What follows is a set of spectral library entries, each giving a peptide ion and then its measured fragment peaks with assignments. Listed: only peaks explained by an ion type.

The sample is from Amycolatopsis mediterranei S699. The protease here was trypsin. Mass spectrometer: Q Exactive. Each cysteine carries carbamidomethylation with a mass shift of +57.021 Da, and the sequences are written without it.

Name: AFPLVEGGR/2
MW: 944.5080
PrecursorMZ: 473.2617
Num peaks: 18
70.07 100 imm P
72.08 25 imm V
84.04 3 imm E-18
86.10 23 imm L/I
120.08 50 imm F
175.12 7 y1
183.15 73 internal PL-28
191.12 56 a2
211.14 47 internal PL
219.11 12 b2
232.14 3 y2
289.16 17 y3
310.21 7 internal PLV
364.21 19 y7^2
418.20 24 y4
517.27 64 y5
630.36 20 y6
727.41 23 y7
Certainty: very high

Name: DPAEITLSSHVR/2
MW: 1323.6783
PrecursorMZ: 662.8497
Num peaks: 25
169.10 7 internal PA
175.12 17 y1
185.09 25 a2
213.09 31 b2
215.14 6 internal IT
266.11 12 b3-18
274.19 12 y2
284.12 42 b3
298.14 15 internal PAE
385.17 12 a4
395.16 6 b4-18
411.25 18 y3
413.17 72 b4
498.27 15 y4
526.25 16 b5
585.31 34 y5
605.33 12 y11^2
609.29 8 b6-18
627.30 6 b6
653.85 6 precursor-18^2
698.39 35 y6
799.44 100 y7
912.53 68 y8
1041.57 39 y9
1112.60 22 y10
Certainty: very high